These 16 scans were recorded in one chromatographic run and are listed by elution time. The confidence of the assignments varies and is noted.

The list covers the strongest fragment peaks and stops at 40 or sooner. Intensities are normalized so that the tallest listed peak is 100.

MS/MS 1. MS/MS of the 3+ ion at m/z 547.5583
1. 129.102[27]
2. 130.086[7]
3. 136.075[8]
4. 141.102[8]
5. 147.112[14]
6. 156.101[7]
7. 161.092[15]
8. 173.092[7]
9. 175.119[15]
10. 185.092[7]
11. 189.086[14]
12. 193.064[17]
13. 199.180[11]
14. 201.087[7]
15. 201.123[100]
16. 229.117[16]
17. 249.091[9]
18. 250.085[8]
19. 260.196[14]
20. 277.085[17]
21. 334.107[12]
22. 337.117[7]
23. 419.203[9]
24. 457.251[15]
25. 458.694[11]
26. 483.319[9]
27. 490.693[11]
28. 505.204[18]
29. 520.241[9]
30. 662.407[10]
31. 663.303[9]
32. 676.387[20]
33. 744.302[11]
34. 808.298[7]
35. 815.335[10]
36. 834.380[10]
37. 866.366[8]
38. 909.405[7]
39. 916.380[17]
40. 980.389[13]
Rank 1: DIM(+15.99)EGVTADDHM(+31.99)MK (0.20); or DIM(+15.99)EGVTADDHMM(+31.99)K (0.20); or something unlisted (0.60)
Annotated peaks for the leading candidate: 129.102 is y1-H2O, 130.086 is y1-NH3, 147.112 is y1, 201.123 is a2, 229.117 is b2, 334.107 is M(+15.99)EG internal, 490.693 is y8++, 505.204 is b4, 808.298 is y6, 980.389 is y8

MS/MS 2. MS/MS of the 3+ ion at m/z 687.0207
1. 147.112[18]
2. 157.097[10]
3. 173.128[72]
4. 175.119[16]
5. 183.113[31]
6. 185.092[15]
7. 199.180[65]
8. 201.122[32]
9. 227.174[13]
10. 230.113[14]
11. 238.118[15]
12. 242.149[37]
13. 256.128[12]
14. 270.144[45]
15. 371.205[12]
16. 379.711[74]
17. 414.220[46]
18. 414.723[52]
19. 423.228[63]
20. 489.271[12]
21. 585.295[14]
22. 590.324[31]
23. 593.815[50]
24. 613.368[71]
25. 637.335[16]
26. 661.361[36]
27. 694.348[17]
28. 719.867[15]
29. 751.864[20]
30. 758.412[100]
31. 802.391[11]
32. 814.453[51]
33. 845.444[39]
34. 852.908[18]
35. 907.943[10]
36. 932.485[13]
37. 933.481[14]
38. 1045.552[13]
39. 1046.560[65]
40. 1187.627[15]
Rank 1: LLQTTN(+0.98)NSPM(+15.99)NSKPQQIK (0.85); or LLQTTNN(+0.98)SPM(+15.99)NSKPQQIK (0.15)
Annotated peaks for the leading candidate: 147.112 is y1, 199.180 is a2, 227.174 is b2, 585.295 is y10-NH3++, 593.815 is y10++, 613.368 is y5, 637.335 is y11++, 694.348 is y12++, 719.867 is y13-CH4SO++, 751.864 is y13++, 802.391 is y14++, 852.908 is y15++, 907.943 is y16-H2O++

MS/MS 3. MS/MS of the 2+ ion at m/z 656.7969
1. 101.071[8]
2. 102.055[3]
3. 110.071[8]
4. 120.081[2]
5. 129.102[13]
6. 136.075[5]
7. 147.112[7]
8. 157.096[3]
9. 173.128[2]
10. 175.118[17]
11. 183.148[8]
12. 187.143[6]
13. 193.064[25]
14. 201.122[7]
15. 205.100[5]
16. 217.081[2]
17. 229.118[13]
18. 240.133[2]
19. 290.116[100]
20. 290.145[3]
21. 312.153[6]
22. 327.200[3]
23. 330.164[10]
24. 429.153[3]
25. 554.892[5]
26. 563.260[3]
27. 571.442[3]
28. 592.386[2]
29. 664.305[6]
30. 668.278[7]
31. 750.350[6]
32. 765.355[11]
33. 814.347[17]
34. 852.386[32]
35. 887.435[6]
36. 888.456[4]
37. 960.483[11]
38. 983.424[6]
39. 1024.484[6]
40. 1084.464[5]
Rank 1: LDTMSTTC(+71.04)VDR (0.75); or something unlisted (0.25)
Annotated peaks: 175.118 is y1, 201.122 is a2, 229.118 is b2, 290.145 is y2, 312.153 is b3-H2O, 330.164 is b3, 563.260 is y4, 664.305 is y5, 765.355 is y6, 852.386 is y7, 983.424 is y8, 1084.464 is y9

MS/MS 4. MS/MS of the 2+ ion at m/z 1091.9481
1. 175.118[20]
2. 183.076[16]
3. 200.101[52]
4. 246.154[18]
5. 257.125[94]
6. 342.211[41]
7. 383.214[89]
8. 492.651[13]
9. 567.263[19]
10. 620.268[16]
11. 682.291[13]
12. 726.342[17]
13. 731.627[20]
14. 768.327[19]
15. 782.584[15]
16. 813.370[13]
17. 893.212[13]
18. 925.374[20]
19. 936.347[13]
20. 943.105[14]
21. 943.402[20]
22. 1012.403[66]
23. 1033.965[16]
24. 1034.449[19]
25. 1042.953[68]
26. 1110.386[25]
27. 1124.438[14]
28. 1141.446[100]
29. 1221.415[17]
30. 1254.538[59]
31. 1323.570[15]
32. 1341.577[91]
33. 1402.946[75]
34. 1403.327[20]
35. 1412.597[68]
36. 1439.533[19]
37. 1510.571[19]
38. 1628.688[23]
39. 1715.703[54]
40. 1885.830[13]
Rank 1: AQGLSSEASIESNEDS(+79.97)DHAR (0.98)
Annotated peaks: 175.118 is y1, 183.076 is b2-NH3, 200.101 is b2, 246.154 is y2, 257.125 is b3, 383.214 is y3, 567.263 is y5-H3PO4, 682.291 is y6-H3PO4, 726.342 is b8-H2O, 813.370 is b9-H2O, 925.374 is y8-H3PO4, 943.402 is y18-H3PO4++, 1012.403 is y9-H3PO4, 1042.953 is prec-H3PO4++, 1110.386 is y9, 1141.446 is y10-H3PO4, 1221.415 is y10-H2O, 1254.538 is y11-H3PO4, 1412.597 is y13-H3PO4, 1439.533 is y12, 1510.571 is y13, 1715.703 is y16-H3PO4

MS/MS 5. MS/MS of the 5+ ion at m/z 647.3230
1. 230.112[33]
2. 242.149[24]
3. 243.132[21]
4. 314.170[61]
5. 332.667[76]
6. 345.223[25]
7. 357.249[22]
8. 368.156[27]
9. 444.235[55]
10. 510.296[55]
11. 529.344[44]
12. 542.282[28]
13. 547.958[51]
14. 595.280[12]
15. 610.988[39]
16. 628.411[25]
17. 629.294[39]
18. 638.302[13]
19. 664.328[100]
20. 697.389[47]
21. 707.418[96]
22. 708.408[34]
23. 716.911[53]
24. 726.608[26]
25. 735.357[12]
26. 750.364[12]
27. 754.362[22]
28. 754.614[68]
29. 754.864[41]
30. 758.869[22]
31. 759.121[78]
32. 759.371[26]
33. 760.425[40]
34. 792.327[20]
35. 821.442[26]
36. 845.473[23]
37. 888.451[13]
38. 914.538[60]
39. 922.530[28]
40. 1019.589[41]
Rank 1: SLENETLNKEEDC(+71.04)HSPTSKPPKPDQPLK (0.30); or something unlisted (0.70)
Annotated peaks: 357.249 is y3, 510.296 is y9++, 610.988 is y16+++, 697.389 is y6, 716.911 is y13++, 735.357 is y19+++, 760.425 is y14++, 922.530 is y8, 1019.589 is y9

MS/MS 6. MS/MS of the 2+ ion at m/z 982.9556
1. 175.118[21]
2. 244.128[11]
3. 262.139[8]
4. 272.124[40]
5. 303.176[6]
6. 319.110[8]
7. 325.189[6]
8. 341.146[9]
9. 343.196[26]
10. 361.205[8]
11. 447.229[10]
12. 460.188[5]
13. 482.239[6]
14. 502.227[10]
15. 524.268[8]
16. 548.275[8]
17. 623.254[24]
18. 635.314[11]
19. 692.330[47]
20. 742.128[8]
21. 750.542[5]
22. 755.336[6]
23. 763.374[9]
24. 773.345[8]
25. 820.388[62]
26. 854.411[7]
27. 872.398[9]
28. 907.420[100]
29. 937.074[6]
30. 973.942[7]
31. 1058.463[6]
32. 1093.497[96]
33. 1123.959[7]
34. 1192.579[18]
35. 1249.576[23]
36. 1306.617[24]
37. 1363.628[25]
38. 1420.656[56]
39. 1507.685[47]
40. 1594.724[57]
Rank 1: VN(+0.98)GVSSGGGGVWSGAGSTGSQR (0.95)
Annotated peaks: 175.118 is y1, 244.128 is a3, 272.124 is b3, 303.176 is y2, 447.229 is y4, 548.275 is y5, 635.314 is y6, 692.330 is y7, 755.336 is b10-H2O, 763.374 is y8, 773.345 is b10, 820.388 is y9, 854.411 is b11-H2O, 872.398 is b11, 907.420 is y10, 973.942 is prec-H2O++, 1093.497 is y11, 1192.579 is y12, 1249.576 is y13, 1306.617 is y14, 1363.628 is y15, 1420.656 is y16, 1507.685 is y17, 1594.724 is y18

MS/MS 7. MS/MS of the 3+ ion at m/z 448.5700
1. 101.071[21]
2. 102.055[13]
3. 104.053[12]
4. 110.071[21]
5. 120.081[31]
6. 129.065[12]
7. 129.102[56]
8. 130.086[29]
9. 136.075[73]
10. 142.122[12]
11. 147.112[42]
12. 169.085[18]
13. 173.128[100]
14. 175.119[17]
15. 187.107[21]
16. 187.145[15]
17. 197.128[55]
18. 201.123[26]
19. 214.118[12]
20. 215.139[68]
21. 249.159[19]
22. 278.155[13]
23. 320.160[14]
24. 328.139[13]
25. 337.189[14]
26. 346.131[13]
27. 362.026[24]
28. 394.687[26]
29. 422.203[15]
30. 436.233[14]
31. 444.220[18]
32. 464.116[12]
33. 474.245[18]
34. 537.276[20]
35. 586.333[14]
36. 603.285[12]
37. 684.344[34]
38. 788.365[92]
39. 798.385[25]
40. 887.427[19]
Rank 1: ELLTVGQEHW(+3.99)K (0.90)
Annotated peaks: 101.071 is Imm-Q, 102.055 is a1, 110.071 is Imm-H, 129.102 is y1-H2O, 130.086 is y1-NH3, 147.112 is y1, 215.139 is a2, 320.160 is y2-NH3, 337.189 is y2, 394.687 is y6++, 444.220 is y7++, 474.245 is y3, 603.285 is y4, 788.365 is y6, 887.427 is y7

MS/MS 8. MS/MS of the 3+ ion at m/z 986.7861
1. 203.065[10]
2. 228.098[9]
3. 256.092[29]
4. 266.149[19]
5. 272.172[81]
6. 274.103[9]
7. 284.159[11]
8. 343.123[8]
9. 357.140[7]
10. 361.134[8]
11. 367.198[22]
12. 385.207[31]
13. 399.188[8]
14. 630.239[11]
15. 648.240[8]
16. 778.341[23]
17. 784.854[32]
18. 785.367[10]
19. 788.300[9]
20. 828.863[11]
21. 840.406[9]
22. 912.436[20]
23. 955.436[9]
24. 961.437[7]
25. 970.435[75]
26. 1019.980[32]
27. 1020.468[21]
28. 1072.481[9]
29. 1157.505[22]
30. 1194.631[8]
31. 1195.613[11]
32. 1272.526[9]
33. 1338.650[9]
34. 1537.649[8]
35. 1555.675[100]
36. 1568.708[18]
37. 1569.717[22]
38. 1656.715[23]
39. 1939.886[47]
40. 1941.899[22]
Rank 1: DSASDTASAIVPSVTPSVDSDDESFSKDK isolated at M+1 (0.90)
Annotated peaks: 203.065 is b2, 256.092 is b3-H2O, 266.149 is VPS-H2O internal, 274.103 is b3, 284.159 is VPS internal, 343.123 is b4-H2O, 361.134 is b4, 385.207 is PSVT internal, 399.188 is PSVD internal, 630.239 is b7-H2O, 648.240 is b7, 778.341 is y14++, 788.300 is b9-H2O, 828.863 is y15++, 840.406 is y7, 955.436 is y8, 961.437 is y18-H2O++, 970.435 is y18++, 1019.980 is y19++, 1157.505 is y10, 1272.526 is y11, 1537.649 is y14-H2O, 1555.675 is y14, 1656.715 is y15, 1939.886 is y18

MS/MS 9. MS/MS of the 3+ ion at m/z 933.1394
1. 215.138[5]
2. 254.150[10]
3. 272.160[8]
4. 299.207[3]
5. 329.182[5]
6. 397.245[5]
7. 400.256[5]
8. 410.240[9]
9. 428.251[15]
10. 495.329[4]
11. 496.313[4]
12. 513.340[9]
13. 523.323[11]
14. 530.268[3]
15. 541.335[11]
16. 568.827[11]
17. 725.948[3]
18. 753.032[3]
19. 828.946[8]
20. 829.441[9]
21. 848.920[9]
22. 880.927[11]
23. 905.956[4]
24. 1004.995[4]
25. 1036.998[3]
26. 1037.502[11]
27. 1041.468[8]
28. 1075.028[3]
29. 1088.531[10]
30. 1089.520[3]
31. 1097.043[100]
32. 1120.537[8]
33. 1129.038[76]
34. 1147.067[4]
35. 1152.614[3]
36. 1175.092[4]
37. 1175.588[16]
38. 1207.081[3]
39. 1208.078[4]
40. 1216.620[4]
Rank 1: LTGLGVPSPTNPFGAGDQGRPTLNQM(+15.99)R (0.85); or something unlisted (0.15)
Annotated peaks: 215.138 is b2, 254.150 is b3-H2O, 272.160 is b3, 329.182 is TLN internal, 513.340 is a6, 523.323 is b6-H2O, 541.335 is b6, 880.927 is y16++, 1004.995 is y19-CH4SO++, 1036.998 is y19++, 1097.043 is y21-CH4SO++, 1120.537 is y21-NH3++, 1129.038 is y21++, 1152.614 is y10-CH4SO, 1175.092 is y23-CH4SO++, 1207.081 is y23++, 1216.620 is y10

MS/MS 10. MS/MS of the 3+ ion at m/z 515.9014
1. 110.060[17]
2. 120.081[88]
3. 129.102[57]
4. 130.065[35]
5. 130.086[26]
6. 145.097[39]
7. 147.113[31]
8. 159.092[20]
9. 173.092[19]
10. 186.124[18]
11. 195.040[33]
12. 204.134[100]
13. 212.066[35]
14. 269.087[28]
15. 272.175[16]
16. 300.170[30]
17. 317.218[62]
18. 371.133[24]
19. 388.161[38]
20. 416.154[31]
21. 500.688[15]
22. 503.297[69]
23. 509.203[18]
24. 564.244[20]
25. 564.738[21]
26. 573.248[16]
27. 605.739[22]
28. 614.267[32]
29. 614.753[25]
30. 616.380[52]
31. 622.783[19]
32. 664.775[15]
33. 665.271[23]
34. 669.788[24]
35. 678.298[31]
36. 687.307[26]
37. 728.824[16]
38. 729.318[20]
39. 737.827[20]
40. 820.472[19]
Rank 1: ATEVPLSWESFNK, carrying a calcium ion in place of two protons (+37.947 Da) at an undetermined site (0.40); or something unlisted (0.60)
Annotated peaks: 120.081 is Imm-F, 129.102 is y1-H2O, 130.086 is y1-NH3, 145.097 is a2, 147.113 is y1, 159.092 is Imm-W, 173.092 is b2, 416.154 is y6-NH3++, 564.244 is y9-H2O++, 564.738 is y9-NH3++, 573.248 is y9++, 614.267 is y10-NH3++, 622.783 is y10++, 678.298 is y11-H2O++, 687.307 is y11++, 728.824 is y12-H2O++, 729.318 is y12-NH3++, 737.827 is y12++

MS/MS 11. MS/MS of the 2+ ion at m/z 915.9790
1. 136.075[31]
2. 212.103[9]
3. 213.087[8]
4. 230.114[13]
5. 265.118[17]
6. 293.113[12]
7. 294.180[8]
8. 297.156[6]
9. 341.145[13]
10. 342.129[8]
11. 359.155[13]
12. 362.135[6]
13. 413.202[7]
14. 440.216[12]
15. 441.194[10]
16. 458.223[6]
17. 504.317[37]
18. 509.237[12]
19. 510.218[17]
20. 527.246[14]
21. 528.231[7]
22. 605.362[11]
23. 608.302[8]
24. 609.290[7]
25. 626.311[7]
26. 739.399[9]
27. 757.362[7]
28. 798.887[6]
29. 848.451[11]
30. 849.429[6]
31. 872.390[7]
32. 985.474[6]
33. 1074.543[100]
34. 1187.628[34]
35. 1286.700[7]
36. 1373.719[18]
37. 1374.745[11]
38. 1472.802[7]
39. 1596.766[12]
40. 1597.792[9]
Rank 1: QTQ(+0.98)VSVLPEGGETPLFK (0.99)
Annotated peaks: 212.103 is b2-H2O, 213.087 is b2-NH3, 230.114 is b2, 294.180 is y2, 341.145 is b3-H2O, 342.129 is b3-NH3, 359.155 is b3, 440.216 is b4-H2O, 441.194 is b4-NH3, 458.223 is b4, 504.317 is y4, 527.246 is b5-H2O, 528.231 is b5-NH3, 605.362 is y5, 626.311 is b6-H2O, 739.399 is b7-H2O, 848.451 is y8, 1074.543 is y10, 1187.628 is y11, 1286.700 is y12, 1373.719 is y13, 1472.802 is y14

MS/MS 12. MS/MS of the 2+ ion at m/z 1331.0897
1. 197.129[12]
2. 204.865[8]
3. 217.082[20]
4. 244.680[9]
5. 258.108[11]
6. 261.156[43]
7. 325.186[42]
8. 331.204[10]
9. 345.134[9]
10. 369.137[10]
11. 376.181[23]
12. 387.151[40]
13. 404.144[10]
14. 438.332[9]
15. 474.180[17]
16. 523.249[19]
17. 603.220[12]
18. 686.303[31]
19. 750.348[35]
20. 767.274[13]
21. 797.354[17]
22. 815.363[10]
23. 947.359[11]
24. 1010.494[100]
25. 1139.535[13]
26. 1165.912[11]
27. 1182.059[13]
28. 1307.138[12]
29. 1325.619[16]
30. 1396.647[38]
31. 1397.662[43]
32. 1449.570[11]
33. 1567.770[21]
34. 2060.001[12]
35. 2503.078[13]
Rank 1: SEQEEYEAEGIAWEPVQYFN(+0.98)NK (0.95)
Annotated peaks: 197.129 is PV internal, 217.082 is b2, 258.108 is EQ internal, 261.156 is y2, 325.186 is PVQ internal, 345.134 is b3, 369.137 is EQE-H2O internal, 376.181 is y3, 387.151 is EQE internal, 474.180 is b4, 523.249 is y4, 603.220 is b5, 686.303 is y5, 750.348 is PVQYFN(+0.98) internal, 797.354 is y6-NH3, 1010.494 is y8, 1139.535 is y9, 1325.619 is y10, 1396.647 is y11, 1397.662 is y11 isotope

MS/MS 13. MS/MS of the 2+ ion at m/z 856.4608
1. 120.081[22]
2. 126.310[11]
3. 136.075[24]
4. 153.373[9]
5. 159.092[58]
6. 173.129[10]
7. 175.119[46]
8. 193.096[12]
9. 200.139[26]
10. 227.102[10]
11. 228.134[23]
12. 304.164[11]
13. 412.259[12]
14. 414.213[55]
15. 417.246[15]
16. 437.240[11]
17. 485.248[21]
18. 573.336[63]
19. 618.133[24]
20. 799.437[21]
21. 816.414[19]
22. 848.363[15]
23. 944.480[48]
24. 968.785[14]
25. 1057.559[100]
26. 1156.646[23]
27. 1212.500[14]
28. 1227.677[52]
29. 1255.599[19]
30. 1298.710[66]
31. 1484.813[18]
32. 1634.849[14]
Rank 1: NLWAAVLQQN(+0.98)GVLER (0.98)
Annotated peaks: 159.092 is Imm-W, 175.119 is y1, 200.139 is a2, 228.134 is b2, 304.164 is y2, 414.213 is b3, 417.246 is y3, 485.248 is b4, 573.336 is y5, 799.437 is y14++, 816.414 is y7, 944.480 is y8, 1057.559 is y9, 1156.646 is y10, 1227.677 is y11, 1298.710 is y12

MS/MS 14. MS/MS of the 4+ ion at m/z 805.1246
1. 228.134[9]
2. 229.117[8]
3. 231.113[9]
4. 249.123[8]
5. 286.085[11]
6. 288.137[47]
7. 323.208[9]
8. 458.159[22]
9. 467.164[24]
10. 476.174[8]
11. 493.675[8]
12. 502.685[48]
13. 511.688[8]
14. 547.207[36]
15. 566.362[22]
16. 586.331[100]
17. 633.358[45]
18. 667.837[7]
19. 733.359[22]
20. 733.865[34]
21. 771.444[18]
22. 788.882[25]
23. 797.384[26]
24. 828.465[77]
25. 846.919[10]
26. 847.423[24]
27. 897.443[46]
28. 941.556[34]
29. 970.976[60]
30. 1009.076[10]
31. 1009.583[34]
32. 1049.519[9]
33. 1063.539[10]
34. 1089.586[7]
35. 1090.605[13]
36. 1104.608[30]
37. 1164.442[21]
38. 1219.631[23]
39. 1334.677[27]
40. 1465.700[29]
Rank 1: E(+14.02)C(+57.02)SQDESTAAAIFTVQMDDYLGGKPVQSR (0.25); or EC(+57.02)SQD(+14.02)ESTAAAIFTVQMDDYLGGKPVQSR (0.05); or EC(+57.02)SQDE(+14.02)STAAAIFTVQMDDYLGGKPVQSR (0.05); or something unlisted (0.65)
Annotated peaks for the leading candidate: 228.134 is VQ internal, 231.113 is FT-H2O internal, 249.123 is FT internal, 286.085 is b2-H2O, 586.331 is y5, 667.837 is y12++, 733.359 is y13++, 733.865 is y13++ isotope, 771.444 is y7, 797.384 is y14++, 828.465 is y8, 846.919 is y15++, 897.443 is y16++, 941.556 is y9, 970.976 is y17++, 1104.608 is y10, 1164.442 is b11, 1219.631 is y11, 1465.700 is y13

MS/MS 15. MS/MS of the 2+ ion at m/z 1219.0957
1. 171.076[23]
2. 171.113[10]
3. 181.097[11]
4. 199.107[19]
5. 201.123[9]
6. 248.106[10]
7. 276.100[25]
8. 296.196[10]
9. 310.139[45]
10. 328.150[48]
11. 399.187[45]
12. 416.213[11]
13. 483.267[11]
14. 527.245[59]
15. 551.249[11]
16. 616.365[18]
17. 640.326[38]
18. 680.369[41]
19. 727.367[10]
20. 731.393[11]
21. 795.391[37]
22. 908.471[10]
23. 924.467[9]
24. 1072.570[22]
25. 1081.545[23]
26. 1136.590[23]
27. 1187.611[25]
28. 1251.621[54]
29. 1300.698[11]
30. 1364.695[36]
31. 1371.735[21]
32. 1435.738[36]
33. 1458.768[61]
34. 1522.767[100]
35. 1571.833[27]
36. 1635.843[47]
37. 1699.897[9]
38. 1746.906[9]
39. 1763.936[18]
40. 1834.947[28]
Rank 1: C(+71.04)TPTEAQLSAIDDLIDSM(+15.99)SLVK (0.75); or something unlisted (0.25)
Annotated peaks: 171.113 is TP-CO internal, 181.097 is TP-H2O internal, 199.107 is TP internal, 201.123 is LS internal, 248.106 is a2, 276.100 is b2, 310.139 is PTE-H2O internal, 328.150 is PTE internal, 399.187 is PTEA internal, 527.245 is PTEAQ internal, 616.365 is y6-CH4SO, 640.326 is PTEAQL internal, 680.369 is y6, 731.393 is y7-CH4SO, 795.391 is y7, 908.471 is y8, 1081.545 is y20++, 1136.590 is y10, 1187.611 is y11-CH4SO, 1251.621 is y11, 1300.698 is y12-CH4SO, 1364.695 is y12, 1371.735 is y13-CH4SO, 1435.738 is y13, 1458.768 is y14-CH4SO, 1522.767 is y14, 1635.843 is y15, 1746.906 is y16-NH3, 1763.936 is y16, 1834.947 is y17

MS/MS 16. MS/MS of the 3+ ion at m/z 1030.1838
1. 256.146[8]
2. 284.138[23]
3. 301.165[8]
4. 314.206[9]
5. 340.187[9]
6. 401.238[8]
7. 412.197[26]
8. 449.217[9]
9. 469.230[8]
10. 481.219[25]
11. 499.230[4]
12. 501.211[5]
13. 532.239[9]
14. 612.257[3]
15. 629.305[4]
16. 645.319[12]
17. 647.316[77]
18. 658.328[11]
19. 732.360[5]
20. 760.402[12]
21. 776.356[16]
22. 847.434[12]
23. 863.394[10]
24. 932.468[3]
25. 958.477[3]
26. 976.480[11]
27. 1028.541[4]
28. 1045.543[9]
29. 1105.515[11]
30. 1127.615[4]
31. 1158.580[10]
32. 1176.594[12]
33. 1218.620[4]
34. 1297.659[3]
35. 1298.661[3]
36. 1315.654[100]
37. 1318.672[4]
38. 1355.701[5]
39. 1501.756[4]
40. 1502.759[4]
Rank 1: TVISPGFTEIMPWQSVPLEESLPTC(+71.04)QK (0.75); or something unlisted (0.25)
Annotated peaks: 256.146 is PW-CO internal, 284.138 is PW internal, 314.206 is b3, 340.187 is PLE internal, 401.238 is b4, 412.197 is PWQ internal, 449.217 is y3, 469.230 is PLEE internal, 499.230 is PWQS internal, 501.211 is PTC(+71.04)Q internal, 532.239 is PGFTE internal, 629.305 is y5-H2O, 645.319 is PGFTEI internal, 647.316 is y5, 658.328 is y11++, 760.402 is y6, 847.434 is y7, 932.468 is b9, 976.480 is y8, 1045.543 is b10, 1105.515 is y9, 1158.580 is b11-H2O, 1176.594 is b11, 1315.654 is y11, 1501.756 is y13, 1502.759 is y13 isotope

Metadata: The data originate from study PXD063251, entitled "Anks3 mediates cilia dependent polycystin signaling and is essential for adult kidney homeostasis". Source species: Mus musculus. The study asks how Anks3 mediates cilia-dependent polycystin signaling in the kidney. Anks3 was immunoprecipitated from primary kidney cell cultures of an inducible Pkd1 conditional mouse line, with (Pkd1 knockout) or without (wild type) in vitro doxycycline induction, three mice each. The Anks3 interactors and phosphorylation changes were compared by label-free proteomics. Sample conditions: strain: Pkd1 flox/flox; Pax8rtTA; TetOCre; material: primary kidney cell culture; extract: anti-Anks3 immunoprecipitate, 75 kDa gel band. The proteins underwent trypsin digestion. Mass spectrometer used: Q Exactive Plus.